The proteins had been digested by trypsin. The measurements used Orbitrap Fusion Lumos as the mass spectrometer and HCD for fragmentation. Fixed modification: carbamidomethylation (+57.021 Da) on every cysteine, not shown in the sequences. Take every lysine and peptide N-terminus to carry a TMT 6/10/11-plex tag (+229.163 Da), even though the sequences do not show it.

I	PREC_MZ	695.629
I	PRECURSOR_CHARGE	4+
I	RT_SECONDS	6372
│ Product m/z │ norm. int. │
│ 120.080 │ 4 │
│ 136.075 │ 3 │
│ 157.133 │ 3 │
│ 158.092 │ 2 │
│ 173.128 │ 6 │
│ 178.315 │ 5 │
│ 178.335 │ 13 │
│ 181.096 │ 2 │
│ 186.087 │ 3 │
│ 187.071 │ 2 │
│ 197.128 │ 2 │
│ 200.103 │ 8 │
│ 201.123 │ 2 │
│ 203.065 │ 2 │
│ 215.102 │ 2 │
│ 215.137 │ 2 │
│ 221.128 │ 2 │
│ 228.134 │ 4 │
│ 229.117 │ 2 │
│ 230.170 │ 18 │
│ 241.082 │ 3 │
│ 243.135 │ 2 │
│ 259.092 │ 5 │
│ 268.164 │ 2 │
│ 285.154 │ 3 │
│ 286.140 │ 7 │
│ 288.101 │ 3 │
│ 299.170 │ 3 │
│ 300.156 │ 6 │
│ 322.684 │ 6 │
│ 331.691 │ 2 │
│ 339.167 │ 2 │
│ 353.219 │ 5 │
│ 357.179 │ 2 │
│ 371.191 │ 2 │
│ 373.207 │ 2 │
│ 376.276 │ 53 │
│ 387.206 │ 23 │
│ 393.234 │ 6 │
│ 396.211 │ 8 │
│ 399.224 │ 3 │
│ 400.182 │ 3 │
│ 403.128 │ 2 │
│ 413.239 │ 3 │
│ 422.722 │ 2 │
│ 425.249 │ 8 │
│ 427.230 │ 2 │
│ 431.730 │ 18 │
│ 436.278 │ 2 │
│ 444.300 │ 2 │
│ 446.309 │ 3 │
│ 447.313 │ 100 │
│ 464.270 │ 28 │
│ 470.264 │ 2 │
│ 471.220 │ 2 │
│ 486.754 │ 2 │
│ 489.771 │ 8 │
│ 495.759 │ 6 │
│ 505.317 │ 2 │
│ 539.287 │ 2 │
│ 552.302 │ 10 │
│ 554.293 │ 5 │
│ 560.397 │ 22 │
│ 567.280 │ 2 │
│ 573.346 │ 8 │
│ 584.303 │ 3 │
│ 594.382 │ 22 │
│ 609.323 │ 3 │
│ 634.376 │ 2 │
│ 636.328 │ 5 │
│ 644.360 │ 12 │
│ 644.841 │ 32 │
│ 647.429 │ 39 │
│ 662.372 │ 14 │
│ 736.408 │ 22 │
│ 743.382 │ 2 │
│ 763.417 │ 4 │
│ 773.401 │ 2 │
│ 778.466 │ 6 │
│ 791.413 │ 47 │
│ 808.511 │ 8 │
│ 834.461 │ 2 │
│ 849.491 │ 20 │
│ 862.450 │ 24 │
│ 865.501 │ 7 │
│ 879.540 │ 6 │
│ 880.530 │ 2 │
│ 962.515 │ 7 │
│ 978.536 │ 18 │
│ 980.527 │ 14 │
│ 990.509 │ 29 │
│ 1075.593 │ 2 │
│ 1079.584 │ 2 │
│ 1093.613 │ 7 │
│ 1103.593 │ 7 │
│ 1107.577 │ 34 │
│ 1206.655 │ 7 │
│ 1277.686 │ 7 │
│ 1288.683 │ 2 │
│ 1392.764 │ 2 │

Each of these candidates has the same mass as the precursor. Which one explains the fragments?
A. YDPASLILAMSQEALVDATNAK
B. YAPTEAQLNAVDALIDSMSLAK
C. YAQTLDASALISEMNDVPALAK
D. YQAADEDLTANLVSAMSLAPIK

Which one? B, YAPTEAQLNAVDALIDSMSLAK. Matched ions (b and y): 3 for A, 17 for B, 5 for C and 3 for D.

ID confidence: almost certain
Fragment matches:
immonium Y: 136.075
int. NA-CO: 158.092
int. SL-CO: 173.128
int. NA: 186.087
int. DA: 187.071
int. AQ: 200.103
int. SL: 201.123
int. DS: 203.065
int. VD: 215.102
int. LN: 228.134
int. ID: 229.117
whole tag: 230.170
int. NAV: 285.154
int. AVD: 286.140
int. LNA: 299.170
int. DAL: 300.156
int. AVDA: 357.179
y1: 376.276
b1: 393.234
int. VDAL: 399.224
int. NAVD: 400.182
int. DALI: 413.239
int. AQLN: 427.230
a2: 436.278
y2: 447.313
b2: 464.270
y3: 560.397
a4: 634.376
b4-H2O: 644.360
y4: 647.429
b4: 662.372
a5: 763.417
b5-H2O: 773.401
y5: 778.466
b5: 791.413
a6: 834.461
b6: 862.450
y6: 865.501
y7-H2O: 962.515
y7: 980.527
b7: 990.509
y8-H2O: 1075.593
y8: 1093.613
b8: 1103.593
b10: 1288.683
y11: 1392.764